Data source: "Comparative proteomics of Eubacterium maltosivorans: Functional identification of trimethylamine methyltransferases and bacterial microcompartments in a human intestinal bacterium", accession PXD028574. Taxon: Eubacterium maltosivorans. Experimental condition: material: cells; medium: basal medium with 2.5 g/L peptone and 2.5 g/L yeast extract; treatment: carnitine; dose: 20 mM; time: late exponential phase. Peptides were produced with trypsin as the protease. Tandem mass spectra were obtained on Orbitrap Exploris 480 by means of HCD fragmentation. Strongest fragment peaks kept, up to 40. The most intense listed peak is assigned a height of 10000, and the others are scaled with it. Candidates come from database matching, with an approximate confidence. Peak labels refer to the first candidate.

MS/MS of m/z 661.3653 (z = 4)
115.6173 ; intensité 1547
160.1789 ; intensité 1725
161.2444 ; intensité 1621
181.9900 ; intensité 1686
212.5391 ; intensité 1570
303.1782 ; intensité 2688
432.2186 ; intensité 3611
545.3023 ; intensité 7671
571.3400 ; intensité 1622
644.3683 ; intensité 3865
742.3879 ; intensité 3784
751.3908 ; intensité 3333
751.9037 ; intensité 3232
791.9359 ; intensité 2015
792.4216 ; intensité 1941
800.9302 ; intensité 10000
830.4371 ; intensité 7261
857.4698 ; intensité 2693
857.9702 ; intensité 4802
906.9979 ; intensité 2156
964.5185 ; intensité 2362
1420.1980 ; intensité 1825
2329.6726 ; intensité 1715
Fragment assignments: y3 = 303.1782; y4 = 432.2186; y5 = 545.3023; y6 = 644.3683; y8 = 830.4371; y11^2 = 571.3400; b15^2 = 751.3908; b16^2 = 800.9302; b17^2 = 857.4698; b18^2 = 906.9979; b19^2 = 964.5185; b15-H2O^2 = 742.3879; b16-H2O^2 = 791.9359; b16-NH3^2 = 792.4216; b17^2 isotope = 857.9702
Shortlist:
1) IVGIHGSPRPQGNSTVLVDAVLEGAR | 90%
Mods: none | Molecular formula: C114H192N36O36 | Calculated mass: 2641.4300 Da | Mass error: +0.8 ppm | Bond coverage: 9 of 25 | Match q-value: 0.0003 | Species: Eubacterium maltosivorans | Order taken from the database: I1-T15, G24-R26